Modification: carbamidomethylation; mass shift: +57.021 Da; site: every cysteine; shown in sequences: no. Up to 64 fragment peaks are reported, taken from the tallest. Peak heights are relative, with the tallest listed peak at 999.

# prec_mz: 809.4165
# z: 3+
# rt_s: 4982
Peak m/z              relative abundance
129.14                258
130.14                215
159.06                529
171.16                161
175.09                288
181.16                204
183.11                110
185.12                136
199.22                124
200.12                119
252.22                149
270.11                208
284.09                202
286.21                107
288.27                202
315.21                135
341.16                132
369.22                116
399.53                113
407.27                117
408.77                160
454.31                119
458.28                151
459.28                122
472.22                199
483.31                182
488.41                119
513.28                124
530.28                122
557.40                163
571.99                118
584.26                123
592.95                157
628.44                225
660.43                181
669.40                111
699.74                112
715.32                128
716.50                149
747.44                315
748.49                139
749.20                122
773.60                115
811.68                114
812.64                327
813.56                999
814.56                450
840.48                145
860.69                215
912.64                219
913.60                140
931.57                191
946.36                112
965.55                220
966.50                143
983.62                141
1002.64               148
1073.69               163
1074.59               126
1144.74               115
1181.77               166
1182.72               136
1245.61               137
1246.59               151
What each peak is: y5 (530.28), y6^2 (315.21), y7 (716.50), y8 (813.56), y8^2 (407.27), y9 (912.64), y10 (983.62), y12 (1181.77), b6 (715.32), b10 (1245.61), y1-H2O (129.14), y5-NH3 (513.28), y10-H2O (965.55), b2-H2O (185.12), b3-H2O (286.21), b4-H2O (472.22), a2 (175.09), imm. W (159.06), y8 iso1 (814.56), y9 iso1 (913.60), y10-H2O iso1 (966.50), y12 iso1 (1182.72)
Candidate sequences:
#1 SDTWKPETWNPTAVPSVAQLAK (prob. 0.90)
Modifications: none; Molecular formula: C110H168N28O34; Calculated mass: 2425.2278 Da; Explained intensity: 43%; Backbone bonds with an ion: 8 of 21; Species: Mycolicibacterium smegmatis; Precursor neutral mass: 2425.228 Da

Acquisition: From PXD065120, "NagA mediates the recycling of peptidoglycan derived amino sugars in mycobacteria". The sample originates from Mycolicibacterium smegmatis. Peptides were generated by digestion with trypsin. Instrument of acquisition: Orbitrap Fusion. Low-resolution MS/MS; allow 0.5 m/z on fragment masses.